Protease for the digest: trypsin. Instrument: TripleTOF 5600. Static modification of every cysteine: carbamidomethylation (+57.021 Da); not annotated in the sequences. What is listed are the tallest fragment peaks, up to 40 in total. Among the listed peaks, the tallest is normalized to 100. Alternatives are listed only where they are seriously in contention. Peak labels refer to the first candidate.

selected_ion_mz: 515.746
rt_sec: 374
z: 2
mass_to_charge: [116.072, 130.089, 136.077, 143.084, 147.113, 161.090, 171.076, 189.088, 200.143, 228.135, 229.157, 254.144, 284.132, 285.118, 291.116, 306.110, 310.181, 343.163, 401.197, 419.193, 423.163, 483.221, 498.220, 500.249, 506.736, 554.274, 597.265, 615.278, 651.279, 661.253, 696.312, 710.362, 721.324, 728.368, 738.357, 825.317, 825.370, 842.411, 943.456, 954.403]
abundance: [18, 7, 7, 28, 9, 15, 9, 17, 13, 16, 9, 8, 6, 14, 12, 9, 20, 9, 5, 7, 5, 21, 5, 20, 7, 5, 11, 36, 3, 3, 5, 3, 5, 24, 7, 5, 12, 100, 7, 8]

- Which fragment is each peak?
  130.089 -> y1-17 | 136.077 -> immonium Y | 147.113 -> y1 | 161.090 -> a2 | 171.076 -> b2-18 | 189.088 -> b2 | 228.135 -> internal NL | 285.118 -> b3-18 | 306.110 -> internal DW[Trp->Kynurenin] | 310.181 -> y2 | 343.163 -> internal NLD | 419.193 -> internal LDW[Trp->Kynurenin] | 483.221 -> y3-17 | 500.249 -> y3 | 506.736 -> prec-18^2 | 597.265 -> y4-18 | 615.278 -> y4 | 710.362 -> y5-18 | 721.324 -> b6 | 728.368 -> y5 | 825.370 -> y6-17 | 842.411 -> y6 | 943.456 -> y7

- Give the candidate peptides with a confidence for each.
  #1 STNLDW[Trp->Kynurenin]YK | very likely, 90%

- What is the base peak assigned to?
  The m/z 842.411 peak is y6, meaning the last 6 residues (NLDWYK), charge 1+.

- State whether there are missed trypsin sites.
  None present.

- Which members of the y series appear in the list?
  y1, y2, y3, y4, y5, y6 and y7.